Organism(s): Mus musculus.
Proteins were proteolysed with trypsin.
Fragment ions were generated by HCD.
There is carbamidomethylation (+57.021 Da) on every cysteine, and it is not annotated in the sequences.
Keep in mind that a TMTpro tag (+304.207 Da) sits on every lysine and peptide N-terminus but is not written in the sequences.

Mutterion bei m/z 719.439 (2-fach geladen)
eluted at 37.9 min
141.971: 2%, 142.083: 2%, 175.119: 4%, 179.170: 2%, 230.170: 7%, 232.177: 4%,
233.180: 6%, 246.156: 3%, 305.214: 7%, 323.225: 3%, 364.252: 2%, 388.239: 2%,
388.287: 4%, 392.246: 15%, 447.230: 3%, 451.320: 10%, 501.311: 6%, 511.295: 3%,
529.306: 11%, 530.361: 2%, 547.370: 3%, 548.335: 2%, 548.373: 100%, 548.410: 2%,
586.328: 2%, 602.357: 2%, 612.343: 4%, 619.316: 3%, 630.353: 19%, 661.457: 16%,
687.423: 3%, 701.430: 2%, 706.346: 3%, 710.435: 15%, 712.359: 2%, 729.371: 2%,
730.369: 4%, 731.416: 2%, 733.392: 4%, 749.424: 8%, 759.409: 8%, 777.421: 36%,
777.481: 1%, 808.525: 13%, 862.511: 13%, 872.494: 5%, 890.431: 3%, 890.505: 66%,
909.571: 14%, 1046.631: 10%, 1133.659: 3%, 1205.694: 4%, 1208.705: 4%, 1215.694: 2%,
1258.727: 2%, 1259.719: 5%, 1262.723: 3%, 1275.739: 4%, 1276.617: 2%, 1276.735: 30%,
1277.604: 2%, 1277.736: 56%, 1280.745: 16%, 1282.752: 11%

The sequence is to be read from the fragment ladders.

With a charge of 2+, the precursor at m/z 719.439 amounts to 1436.863 Da as a neutral molecule.

Here is the y series, read from the C-terminus and starting from water plus a proton (19.018):
y1 451.320: +432.302 = K(+304.21)
y2 548.373: +97.053 = P
y3 661.457: +113.084 = L/I
y4 808.525: +147.068 = F
y5 909.571: +101.046 = T
y6 1046.631: +137.060 = H
Remainder from the last y ion to MH+: 391.24 = S with the terminal +304.21

b ions read from the N-terminal end; the starting point is a proton (1.007):
b1 392.246: +391.239 = S with the terminal +304.21
b2 529.306: +137.060 = H
b3 630.353: +101.047 = T
b4 777.421: +147.068 = F
b5 890.505: +113.084 = L/I
From the last b ion to the whole peptide (MH+, less water): 529.36 = a gap that could be K(+304.21) + P

The peptide matched here is SHTFLPK; its mass is calculated as 1436.864 Da. The masses do not tell L from I, so that choice is not read from the ladders.

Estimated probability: 99%
Fragment ions:
* 548.373 = y2
* 890.505 = b5
* 777.421 = b4
* 630.353 = b3
* 661.457 = y3
* 710.435 = prec-H2O++
* 392.246 = b1
* 909.571 = y5
* 808.525 = y4
* 862.511 = a5
* 529.306 = b2
* 451.320 = y1
* 1046.631 = y6
* 749.424 = a4
* 759.409 = b4-H2O
* 305.214 = tag ion
* 501.311 = a2
* 872.494 = b5-H2O
* 612.343 = b3-H2O
* 511.295 = b2-H2O
* 364.252 = a1
* 602.357 = a3
* 530.361 = y2-H2O